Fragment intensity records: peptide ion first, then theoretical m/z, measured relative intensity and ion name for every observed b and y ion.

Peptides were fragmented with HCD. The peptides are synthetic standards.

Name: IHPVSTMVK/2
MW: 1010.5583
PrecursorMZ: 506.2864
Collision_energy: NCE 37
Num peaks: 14
147.113 12 y1
246.181 11 y2
251.150 100 b2
348.203 1 b3
377.222 10 y3
381.215 5 y7^2
447.271 1 b4
449.744 6 y8^2
478.269 9 y4
565.301 22 y5
664.370 7 y6
761.423 74 y7
766.392 1 b7
898.482 1 y8

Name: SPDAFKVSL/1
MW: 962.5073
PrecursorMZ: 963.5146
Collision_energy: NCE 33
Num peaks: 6
300.119 49 b3
371.156 100 b4
446.297 48 y4
518.225 61 b5
646.320 33 b6
745.388 66 b7

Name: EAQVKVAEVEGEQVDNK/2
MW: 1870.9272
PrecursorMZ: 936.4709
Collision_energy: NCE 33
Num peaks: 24
147.113 7 y1
261.156 51 y2
329.146 100 b3
376.183 39 y3
428.214 31 b4
475.251 19 y4
603.310 21 y5
655.377 49 b6
722.868 17 y13^2
726.414 17 b7
772.402 5 y14^2
789.374 34 y7
855.457 4 b8
918.416 39 y8
954.525 7 b9
1017.485 23 y9
1083.568 5 b10
1146.527 20 y10
1217.564 73 y11
1269.632 5 b12
1316.633 55 y12
1397.691 5 b13
1444.728 32 y13
1543.796 4 y14

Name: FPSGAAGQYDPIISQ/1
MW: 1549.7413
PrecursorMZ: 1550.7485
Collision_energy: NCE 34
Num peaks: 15
147.076 12 y1
234.108 11 y2
245.128 14 b2
332.160 9 b3
347.193 14 y3
389.182 10 b4
460.219 35 b5
531.256 45 b6
557.329 38 y5
588.278 13 b7
672.356 5 y6
716.336 44 b8
879.400 20 b9
994.427 100 b10
1204.563 15 b12

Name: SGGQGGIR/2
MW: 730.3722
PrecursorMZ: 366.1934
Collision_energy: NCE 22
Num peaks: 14
145.061 35 b2
175.119 9 y1
202.082 13 b3
265.656 11 y5^2
288.203 3 y2
294.167 12 y6^2
322.677 9 y7^2
330.141 15 b4
345.224 14 y3
387.162 2 b5
402.246 100 y4
530.305 20 y5
587.326 53 y6
644.347 25 y7

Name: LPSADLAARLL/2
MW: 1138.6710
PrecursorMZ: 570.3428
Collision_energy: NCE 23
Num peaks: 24
132.102 1 y1
211.144 12 b2
245.186 3 y2
298.176 4 b3
369.213 5 b4
386.240 1 y7^2
401.287 3 y3
448.253 7 b9^2
465.274 2 y9^2
472.324 8 y4
484.240 7 b5
504.795 19 b10^2
513.801 100 y10^2
543.361 14 y5
597.324 4 b6
656.445 8 y6
668.361 2 b7
739.398 1 b8
771.472 9 y7
842.509 5 y8
895.500 2 b9
929.541 18 y9
1008.584 1 b10
1026.594 4 y10

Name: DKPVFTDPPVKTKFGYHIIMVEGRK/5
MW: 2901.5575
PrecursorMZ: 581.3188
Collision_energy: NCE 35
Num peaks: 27
147.113 61 y1
180.621 6 y3^2
244.129 28 b2
360.235 26 y3
440.250 21 b4
489.278 43 y4
541.811 12 y9^2
587.319 19 b5
588.346 54 y5
636.029 10 y16^3
653.344 9 b17^3
668.380 58 y17^3
688.366 18 b6
700.731 100 y18^3
719.387 83 y6
725.387 27 y12^2
772.756 9 y20^3
789.435 9 y13^2
803.393 32 b7
821.779 15 y21^3
832.471 85 y7
839.958 15 y14^2
904.006 12 y15^2
945.555 24 y8
953.540 11 y16^2
1002.067 9 y17^2
1050.593 9 y18^2

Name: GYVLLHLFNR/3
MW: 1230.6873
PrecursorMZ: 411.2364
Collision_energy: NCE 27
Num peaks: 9
221.092 17 b2
343.690 100 y5^2
400.232 42 y6^2
436.230 19 y3
456.774 55 y7^2
506.309 85 y8^2
549.314 55 y4
686.373 36 y5
799.457 28 y6

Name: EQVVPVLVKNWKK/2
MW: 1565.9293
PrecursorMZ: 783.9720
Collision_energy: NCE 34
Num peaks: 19
147.113 7 y1
258.108 80 b2
275.208 4 y2
357.177 62 b3
456.245 5 b4
458.292 1 y7^2
461.287 3 y3
507.827 1 y8^2
556.353 15 y9^2
575.330 14 y4
605.887 4 y10^2
703.425 14 y5
765.451 2 b7
802.493 9 y6
915.577 12 y7
1014.646 4 y8
1111.699 100 y9
1210.767 12 y10
1309.835 6 y11

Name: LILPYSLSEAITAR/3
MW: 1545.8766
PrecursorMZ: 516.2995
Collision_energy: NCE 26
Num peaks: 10
175.119 43 y1
227.175 100 b2
347.204 28 y3
460.288 63 y4
531.325 75 y5
604.320 85 y11^2
660.367 42 y6
660.862 94 y12^2
687.408 46 b6
747.400 95 y7

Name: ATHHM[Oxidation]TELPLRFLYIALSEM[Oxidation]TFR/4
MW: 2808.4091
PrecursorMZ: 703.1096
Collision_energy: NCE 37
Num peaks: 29
173.092 4 b2
175.119 26 y1
310.151 30 b3
322.187 19 y2
348.150 6 b6^2
393.676 5 y6^2
412.671 25 b7^2
423.235 30 y3
447.210 23 b4
469.213 6 b8^2
484.247 6 b12^3
570.270 28 y4
576.296 4 b14^3
594.245 11 b5
652.332 10 b11^2
699.313 18 y5
725.867 35 b12^2
782.409 72 b13^2
786.345 83 y6
824.336 16 b7
831.937 36 y13^2
863.940 100 b14^2
888.479 18 y14^2
899.429 26 y7
920.482 29 b15^2
937.006 17 y15^2
956.001 15 b16^2
970.466 17 y8
993.548 5 y16^2

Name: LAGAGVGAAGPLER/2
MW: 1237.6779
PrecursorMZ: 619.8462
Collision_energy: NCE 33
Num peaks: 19
175.119 15 y1
185.128 15 b2
242.150 26 b3
304.162 2 y2
313.187 5 b4
370.208 6 b5
469.277 5 b6
514.298 3 y4
527.786 7 y12^2
563.304 6 y13^2
571.320 22 y5
597.336 5 b8
642.357 21 y6
713.394 16 y7
770.416 100 y8
869.484 12 y9
926.505 35 y10
1054.564 22 y12
1125.601 5 y13

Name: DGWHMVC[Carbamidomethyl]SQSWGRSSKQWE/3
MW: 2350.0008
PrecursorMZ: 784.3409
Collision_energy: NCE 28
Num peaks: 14
148.060 59 y1
334.140 87 y2
462.198 8 y3
496.194 73 b4
627.234 38 b5
726.303 58 b6
813.360 55 y13^2
862.894 59 y14^2
881.365 20 b15^2
928.414 100 y15^2
945.412 80 b16^2
977.480 16 y8
996.944 50 y16^2
1009.441 65 b17^2